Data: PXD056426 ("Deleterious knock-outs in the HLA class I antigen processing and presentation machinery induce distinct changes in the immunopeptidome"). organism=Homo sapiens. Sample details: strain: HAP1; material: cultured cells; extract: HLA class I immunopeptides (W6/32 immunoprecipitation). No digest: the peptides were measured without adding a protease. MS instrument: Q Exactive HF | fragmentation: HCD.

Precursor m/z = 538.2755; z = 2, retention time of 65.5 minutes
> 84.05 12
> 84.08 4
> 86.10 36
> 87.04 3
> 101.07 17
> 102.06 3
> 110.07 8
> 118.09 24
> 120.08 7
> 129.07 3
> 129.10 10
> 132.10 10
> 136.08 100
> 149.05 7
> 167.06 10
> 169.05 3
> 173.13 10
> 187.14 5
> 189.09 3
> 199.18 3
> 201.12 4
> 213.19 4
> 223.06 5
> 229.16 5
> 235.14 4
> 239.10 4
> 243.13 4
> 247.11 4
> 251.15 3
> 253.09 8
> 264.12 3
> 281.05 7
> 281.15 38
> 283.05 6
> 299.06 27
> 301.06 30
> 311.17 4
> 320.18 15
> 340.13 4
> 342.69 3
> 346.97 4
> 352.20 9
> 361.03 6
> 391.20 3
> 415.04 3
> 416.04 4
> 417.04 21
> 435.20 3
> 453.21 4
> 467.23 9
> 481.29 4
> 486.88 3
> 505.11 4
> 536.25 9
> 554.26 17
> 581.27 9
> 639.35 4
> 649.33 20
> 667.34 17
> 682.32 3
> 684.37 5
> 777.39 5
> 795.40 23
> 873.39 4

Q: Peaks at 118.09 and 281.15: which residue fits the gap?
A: The spacing comes out at 163.06. That corresponds to tyrosine (Y), residue mass 163.06.

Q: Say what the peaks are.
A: 136.08 immonium Y | 281.15 y2 | 86.10 immonium L/I | 118.09 y1 | 795.40 b7 | 649.33 b6-H2O | 101.07 immonium Q | 554.26 b5 | 667.34 b6 | 84.05 immonium Q-NH3 | 173.13 internal SI-CO | 536.25 b5-H2O | 352.20 b3 | 467.23 b4 | 110.07 immonium H | 253.09 internal HD | 187.14 a2 | 777.39 b7-H2O | 639.35 a6 | 453.21 internal IHDS | 201.12 internal SI | 340.13 internal HDS | 391.20 y3-H2O | 251.15 internal IH

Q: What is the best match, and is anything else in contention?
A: TIHDSIQYV (99%)